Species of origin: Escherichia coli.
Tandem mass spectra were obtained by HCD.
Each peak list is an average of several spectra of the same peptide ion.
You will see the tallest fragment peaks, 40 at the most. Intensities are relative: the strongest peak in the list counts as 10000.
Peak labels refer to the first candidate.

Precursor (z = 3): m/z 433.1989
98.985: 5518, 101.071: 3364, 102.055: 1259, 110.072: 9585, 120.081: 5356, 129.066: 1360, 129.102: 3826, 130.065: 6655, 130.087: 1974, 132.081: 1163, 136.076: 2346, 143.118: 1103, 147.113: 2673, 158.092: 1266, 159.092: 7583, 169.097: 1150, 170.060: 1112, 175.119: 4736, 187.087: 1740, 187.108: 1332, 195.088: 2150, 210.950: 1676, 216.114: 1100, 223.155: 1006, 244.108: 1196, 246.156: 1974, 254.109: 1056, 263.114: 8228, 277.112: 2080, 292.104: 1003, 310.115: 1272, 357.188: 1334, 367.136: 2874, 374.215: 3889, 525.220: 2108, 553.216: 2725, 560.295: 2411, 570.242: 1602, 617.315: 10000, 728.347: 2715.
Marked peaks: 175.119 is y1; 246.156 is y2; 374.215 is y3; 560.295 is y4; 617.315 is y5; 195.088 is b2; 310.115 is b3; 367.136 is b4; 553.216 is b5; 277.112 is b5^2; 158.092 is y1-NH3; 357.188 is y3-NH3; 728.347 is y6-NH3; 292.104 is b3-H2O; 525.220 is a5; 216.114 is internal GW-CO; 244.108 is internal GW; 101.071 is Q immonium; 110.072 is H immonium; 159.092 is W immonium
Best candidate: HGDGWQGWQAR 99%
Elemental formula: C57H76N20O16
Share of listed intensity explained: 56%
Bonds covered: 9 of 10
Source protein: Protein-L-isoaspartate O-methyltransferase (pcm, P0A7A5)
Residues: 129-139
Organism: Escherichia coli
Order not shown by the fragments: H1-G2